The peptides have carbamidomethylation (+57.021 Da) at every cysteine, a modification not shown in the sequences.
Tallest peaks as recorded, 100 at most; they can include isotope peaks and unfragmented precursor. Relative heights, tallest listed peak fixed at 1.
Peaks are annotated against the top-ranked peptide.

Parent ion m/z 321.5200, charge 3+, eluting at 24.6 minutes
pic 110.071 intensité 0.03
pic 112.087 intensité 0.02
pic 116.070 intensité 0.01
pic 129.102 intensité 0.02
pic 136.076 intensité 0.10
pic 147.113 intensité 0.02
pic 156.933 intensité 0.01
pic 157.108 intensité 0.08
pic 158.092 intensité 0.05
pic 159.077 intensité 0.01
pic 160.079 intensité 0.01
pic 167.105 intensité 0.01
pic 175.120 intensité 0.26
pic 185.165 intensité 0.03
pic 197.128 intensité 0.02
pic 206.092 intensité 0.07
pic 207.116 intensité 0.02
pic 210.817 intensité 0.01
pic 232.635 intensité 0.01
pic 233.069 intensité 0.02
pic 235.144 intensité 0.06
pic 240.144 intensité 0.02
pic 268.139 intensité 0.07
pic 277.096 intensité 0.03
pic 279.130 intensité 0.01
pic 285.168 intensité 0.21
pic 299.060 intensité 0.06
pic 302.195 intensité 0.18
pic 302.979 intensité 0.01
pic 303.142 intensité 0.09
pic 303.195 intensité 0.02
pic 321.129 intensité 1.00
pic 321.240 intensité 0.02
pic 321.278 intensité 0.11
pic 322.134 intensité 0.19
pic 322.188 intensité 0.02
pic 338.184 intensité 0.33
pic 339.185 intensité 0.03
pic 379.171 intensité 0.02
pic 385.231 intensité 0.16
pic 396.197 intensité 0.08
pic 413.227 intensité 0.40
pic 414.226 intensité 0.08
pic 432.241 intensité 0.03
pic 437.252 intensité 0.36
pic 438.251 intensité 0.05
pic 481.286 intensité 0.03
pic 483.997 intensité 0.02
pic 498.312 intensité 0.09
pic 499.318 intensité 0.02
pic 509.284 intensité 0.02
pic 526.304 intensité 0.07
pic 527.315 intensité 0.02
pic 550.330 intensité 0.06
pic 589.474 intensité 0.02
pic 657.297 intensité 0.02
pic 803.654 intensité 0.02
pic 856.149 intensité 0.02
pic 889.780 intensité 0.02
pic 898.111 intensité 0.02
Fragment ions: 175.120 [y1 +R] | 338.184 [y2 +Y] | 437.252 [y3 +V] | 285.168 [b2 +RQ] | 413.227 [b3 +Q] | 207.116 [b3++] | 157.108 [y1-H2O] | 158.092 [y1-NH3] | 268.139 [b2-NH3] | 396.197 [b3-NH3] | 509.284 [b4-NH3] | 385.231 [a3] | 112.087 [Imm-R-NH3] | 136.076 [Imm-Y] | 339.185 [y2 M+1] | 414.226 [b3 M+1] | 438.251 [y3 M+1]
Match: RQQLVYR [high, 90%]
Mods: none
Intensity explained: 48%
Cleavages seen: 5 of 6
Source protein: tRNA (guanine-N(7)-)-methyltransferase non-catalytic subunit WDR4 (WDR4, P57081)
Position in protein: 277-283
Observed mass: 961.538 Da
Order not shown by the fragments: R1-Q2

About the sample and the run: Taxon: Homo sapiens. The sample was digested using trypsin. How were the ions fragmented? By HCD.